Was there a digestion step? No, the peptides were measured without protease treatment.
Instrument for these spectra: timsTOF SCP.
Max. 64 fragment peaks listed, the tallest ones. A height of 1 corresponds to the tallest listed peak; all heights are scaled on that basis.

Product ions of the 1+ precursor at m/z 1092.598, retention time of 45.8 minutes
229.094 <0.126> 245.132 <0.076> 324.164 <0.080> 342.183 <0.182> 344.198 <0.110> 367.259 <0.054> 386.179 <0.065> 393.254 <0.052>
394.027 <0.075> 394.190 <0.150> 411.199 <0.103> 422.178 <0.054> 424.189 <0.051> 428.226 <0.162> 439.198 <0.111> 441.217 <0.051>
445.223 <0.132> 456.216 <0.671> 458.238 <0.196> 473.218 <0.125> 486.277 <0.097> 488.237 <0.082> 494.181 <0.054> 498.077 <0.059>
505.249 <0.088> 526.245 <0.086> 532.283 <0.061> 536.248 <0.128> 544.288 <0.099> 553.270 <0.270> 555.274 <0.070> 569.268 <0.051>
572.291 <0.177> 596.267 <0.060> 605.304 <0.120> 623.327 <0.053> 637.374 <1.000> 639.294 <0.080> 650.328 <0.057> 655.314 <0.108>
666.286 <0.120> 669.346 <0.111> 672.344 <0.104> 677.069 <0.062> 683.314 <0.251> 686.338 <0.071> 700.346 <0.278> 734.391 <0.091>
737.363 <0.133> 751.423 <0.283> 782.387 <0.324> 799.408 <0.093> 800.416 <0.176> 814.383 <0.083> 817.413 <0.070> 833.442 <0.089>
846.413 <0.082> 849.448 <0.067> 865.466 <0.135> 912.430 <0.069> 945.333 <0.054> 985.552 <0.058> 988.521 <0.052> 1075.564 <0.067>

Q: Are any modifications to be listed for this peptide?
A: No modification to report.

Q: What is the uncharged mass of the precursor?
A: (m/z − 1.00728) × 1 = 1091.591 Da.

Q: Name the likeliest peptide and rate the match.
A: {"NINNPFVFK": 0.99}

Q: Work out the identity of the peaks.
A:
637.374	y5
456.216	b4
782.387	b7-NH3
751.423	y6
700.346	b6
553.270	b5
683.314	b6-NH3
458.238	NPFV internal
342.183	b3
428.226	a4
865.466	y7
536.248	b5-NH3
229.094	NN internal
473.218	NNPF internal
439.198	b4-NH3
344.198	PFV internal
672.344	a6
799.408	b7
734.391	y6-NH3
245.132	PF internal
1075.564	p-NH3
393.254	y3

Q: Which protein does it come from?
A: Cleavage and polyadenylation specificity factor subunit 3 (CPSF3, Q9UKF6), residues 298 to 306.

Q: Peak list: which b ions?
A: b3, b4, b5, b6 and b7.